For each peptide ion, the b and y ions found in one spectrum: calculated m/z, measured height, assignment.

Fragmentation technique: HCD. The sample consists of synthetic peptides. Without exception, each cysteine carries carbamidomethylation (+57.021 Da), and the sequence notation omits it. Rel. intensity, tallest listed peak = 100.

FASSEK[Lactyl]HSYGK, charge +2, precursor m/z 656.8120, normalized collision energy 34
147.113 (11)(y1) 204.134 (36)(y2) 219.113 (60)(b2) 306.145 (11)(b3) 367.198 (17)(y3) 396.206 (5)(y6++)
454.230 (31)(y4) 460.727 (4)(y7++) 504.243 (14)(y8++) 547.759 (56)(y9++) 583.278 (26)(y10++) 591.289 (39)(y5)
791.405 (32)(y6) 859.394 (7)(b7) 920.447 (26)(y7) 946.427 (6)(b8) 1007.479 (37)(y8) 1094.511 (100)(y9)
1165.548 (23)(y10)

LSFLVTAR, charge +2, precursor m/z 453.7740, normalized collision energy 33
175.119 (32)(y1) 201.123 (25)(b2) 246.156 (6)(y2) 347.204 (33)(y3) 348.192 (12)(b3) 446.272 (100)(y4)
461.276 (2)(b4) 559.356 (80)(y5) 706.425 (84)(y6) 793.457 (77)(y7)

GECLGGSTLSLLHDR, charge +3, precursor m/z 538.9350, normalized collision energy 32
175.119 (46)(y1) 187.071 (43)(b2) 214.106 (1)(y3++) 270.648 (1)(y4++) 290.146 (18)(y2) 327.190 (2)(y5++)
347.102 (39)(b3) 370.706 (5)(y6++) 427.205 (40)(y3) 427.248 (6)(y7++) 477.772 (8)(y8++) 521.288 (7)(y9++)
540.289 (33)(y4) 549.799 (11)(y10++) 578.309 (51)(y11++) 634.852 (21)(y12++) 653.373 (29)(y5) 714.867 (5)(y13++)
740.405 (100)(y6) 853.489 (16)(y7) 954.537 (11)(y8) 1041.569 (4)(y9) 1098.590 (6)(y10) 1155.612 (19)(y11)
1268.696 (1)(y12)

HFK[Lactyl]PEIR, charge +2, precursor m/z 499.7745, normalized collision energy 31
175.119 (48)(y1) 285.135 (68)(b2) 288.203 (63)(y2) 357.711 (2)(y5++) 412.719 (2)(b6++) 417.246 (3)(y3)
431.245 (9)(y6++) 485.251 (27)(b3) 514.298 (64)(y4) 582.303 (1)(b4) 711.346 (17)(b5) 714.414 (83)(y5)
824.430 (5)(b6) 861.483 (100)(y6)

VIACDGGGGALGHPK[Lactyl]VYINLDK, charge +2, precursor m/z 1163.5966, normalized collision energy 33
147.113 (17)(y1) 213.160 (51)(b2) 262.140 (46)(y2) 284.197 (18)(b3) 375.224 (21)(y3) 489.267 (50)(y4)
602.351 (21)(y5) 765.414 (42)(y6) 827.452 (6)(y15++) 864.483 (15)(y7) 884.473 (13)(y17++) 941.987 (9)(y18++)
1064.599 (7)(y8) 1161.651 (100)(y9) 1298.710 (12)(y10) 1355.732 (24)(y11) 1468.816 (9)(y12) 1653.896 (7)(y15)
1767.939 (6)(y17)

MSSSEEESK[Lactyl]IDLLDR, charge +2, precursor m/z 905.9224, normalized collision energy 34
175.119 (64)(y1) 219.080 (18)(b2) 290.146 (24)(y2) 306.112 (4)(b3) 393.144 (3)(b4) 403.230 (30)(y3)
516.314 (58)(y4) 522.186 (6)(b5) 631.341 (65)(y5) 651.229 (4)(b6) 744.425 (52)(y6) 944.541 (34)(y7)
1031.573 (100)(y8) 1160.616 (68)(y9) 1289.658 (63)(y10) 1418.701 (26)(y11) 1505.733 (23)(y12) 1592.765 (12)(y13)
1679.797 (9)(y14)

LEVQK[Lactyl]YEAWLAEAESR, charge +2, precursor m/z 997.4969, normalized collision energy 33
175.119 (56)(y1) 243.134 (59)(b2) 262.151 (22)(y2) 342.202 (14)(b3) 462.231 (16)(y4) 662.310 (22)(y6)
775.394 (27)(y7) 961.474 (35)(y8) 962.483 (22)(b7) 1032.511 (44)(y9) 1033.520 (21)(b8) 1161.553 (57)(y10)
1324.617 (100)(y11) 1524.733 (32)(y12)

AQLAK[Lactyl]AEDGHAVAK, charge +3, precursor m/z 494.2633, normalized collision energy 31
147.113 (20)(y1) 159.113 (1)(y3++) 200.103 (100)(b2) 218.150 (30)(y2) 263.161 (1)(y5++) 291.672 (5)(y6++)
292.674 (1)(b5++) 313.187 (14)(b3) 317.218 (10)(y3) 349.185 (5)(y7++) 384.224 (4)(b4) 388.255 (9)(y4)
413.706 (3)(y8++) 449.225 (11)(y9++) 450.227 (3)(b8++) 525.314 (4)(y5) 549.283 (41)(y10++) 582.336 (12)(y6)
582.786 (1)(b11++) 584.340 (2)(b5) 584.801 (23)(y11++) 641.344 (24)(y12++) 655.377 (1)(b6) 697.363 (22)(y7)
705.373 (1)(y13++) 784.420 (1)(b7) 826.405 (28)(y8) 897.442 (51)(y9) 899.447 (8)(b8) 1097.559 (7)(y10)
1164.564 (1)(b11) 1168.596 (3)(y11)

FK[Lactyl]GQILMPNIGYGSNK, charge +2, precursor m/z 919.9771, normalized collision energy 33
147.113 (3)(y1) 261.156 (3)(y2) 348.188 (39)(y3) 348.192 (39)(b2) 405.209 (31)(y4) 405.213 (31)(b3)
533.272 (12)(b4) 568.273 (13)(y5) 625.294 (32)(y6) 646.356 (8)(b5) 738.378 (14)(y7) 759.440 (4)(b6)
852.421 (6)(y8) 890.480 (2)(b7) 949.474 (100)(y9) 1080.514 (36)(y10) 1193.598 (33)(y11) 1306.682 (13)(y12)
1434.741 (2)(y13) 1434.745 (2)(b12) 1491.762 (16)(y14) 1491.766 (16)(b13)

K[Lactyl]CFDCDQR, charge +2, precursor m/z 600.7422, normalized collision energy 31
175.119 (41)(y1) 289.621 (1)(y4++) 303.178 (100)(y2) 361.154 (1)(b2) 418.204 (10)(y3) 420.669 (2)(y6++)

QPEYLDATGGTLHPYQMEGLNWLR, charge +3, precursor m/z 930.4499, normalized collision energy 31
175.119 (37)(y1) 226.119 (9)(b2) 288.203 (10)(y2) 351.208 (1)(y5++) 355.161 (5)(b3) 474.282 (11)(y3)
518.225 (1)(b4) 573.790 (2)(y9++) 588.325 (9)(y4) 631.309 (2)(b5) 701.409 (6)(y5) 703.848 (25)(y11++)
758.431 (14)(y6) 772.377 (15)(y12++) 828.919 (7)(y13++) 879.443 (2)(y14++) 886.418 (1)(b16++) 887.473 (7)(y7)
918.420 (2)(b8) 936.465 (21)(y16++) 986.989 (27)(y17++) 1018.514 (44)(y8) 1022.507 (38)(y18++) 1080.021 (38)(y19++)
1133.511 (1)(b11) 1136.563 (31)(y20++) 1146.572 (13)(y9) 1158.534 (3)(b21++) 1218.094 (7)(y21++) 1282.616 (3)(y22++)
1309.636 (8)(y10) 1406.688 (100)(y11) 1543.747 (12)(y12) 1656.832 (2)(y13) 1814.901 (3)(y15) 1972.970 (2)(y17)

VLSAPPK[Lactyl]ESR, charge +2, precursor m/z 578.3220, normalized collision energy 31
175.119 (5)(y1) 213.160 (48)(b2) 262.151 (12)(y2) 300.192 (16)(b3) 344.685 (2)(y5++) 371.229 (5)(b4)
391.194 (1)(y3) 393.211 (88)(y6++) 428.730 (1)(y7++) 468.282 (1)(b5) 528.788 (1)(y9++) 565.334 (1)(b6)
591.310 (1)(y4) 688.362 (21)(y5) 785.415 (100)(y6) 856.452 (11)(y7) 943.484 (91)(y8) 981.525 (1)(b9)
1056.568 (3)(y9)

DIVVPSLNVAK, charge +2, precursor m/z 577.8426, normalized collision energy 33
147.113 (5)(y1) 218.150 (2)(y2) 229.118 (83)(b2) 316.192 (1)(y6++) 317.218 (2)(y3) 328.187 (50)(b3)
364.719 (14)(y7++) 427.255 (2)(b4) 431.261 (6)(y4) 544.345 (4)(y5) 631.377 (7)(y6) 728.430 (100)(y7)
827.499 (23)(y8) 926.567 (15)(y9)